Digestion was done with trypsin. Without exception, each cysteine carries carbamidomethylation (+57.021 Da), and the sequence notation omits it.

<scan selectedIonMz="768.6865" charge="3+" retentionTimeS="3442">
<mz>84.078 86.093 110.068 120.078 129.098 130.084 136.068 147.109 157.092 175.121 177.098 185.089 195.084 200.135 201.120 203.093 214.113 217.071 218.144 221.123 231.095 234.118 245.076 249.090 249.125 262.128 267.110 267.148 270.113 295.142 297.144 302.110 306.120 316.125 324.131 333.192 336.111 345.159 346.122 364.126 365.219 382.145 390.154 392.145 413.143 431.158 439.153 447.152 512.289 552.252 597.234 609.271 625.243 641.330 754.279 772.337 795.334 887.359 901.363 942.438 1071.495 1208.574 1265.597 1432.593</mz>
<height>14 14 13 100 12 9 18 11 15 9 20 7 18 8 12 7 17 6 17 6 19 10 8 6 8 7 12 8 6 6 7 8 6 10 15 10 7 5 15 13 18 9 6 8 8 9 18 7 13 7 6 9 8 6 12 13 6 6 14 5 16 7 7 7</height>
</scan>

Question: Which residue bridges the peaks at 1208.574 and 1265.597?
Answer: The gap comes to 57.023. The residue that fits is glycine (G), residue mass 57.021.

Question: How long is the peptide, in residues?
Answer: Residues: 20.

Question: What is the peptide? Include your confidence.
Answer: VGGFTEDYGLGHEDWEFFAK
Probability correct: 0.99

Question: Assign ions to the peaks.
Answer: a2 (129.098), y1-NH3 (130.084), y1 (147.109), b2 (157.092), y2-NH3 (201.120), b3 (214.113), y2 (218.144), GHE-H2O internal (306.120), GHE internal (324.131), TED internal (346.122), y3 (365.219), EDW-H2O internal (413.143), EDW internal (431.158), GHED internal (439.153), y4 (512.289), y5 (641.330), y7 (942.438), y8 (1071.495), y9 (1208.574), y10 (1265.597)

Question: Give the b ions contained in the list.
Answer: b2 and b3.

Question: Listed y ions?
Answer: y1, y2, y3, y4, y5, y7, y8, y9 and y10.

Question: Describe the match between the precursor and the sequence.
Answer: +8.9 ppm, based on a calculated m/z of 768.6796.

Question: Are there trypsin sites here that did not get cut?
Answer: The peptide contains none.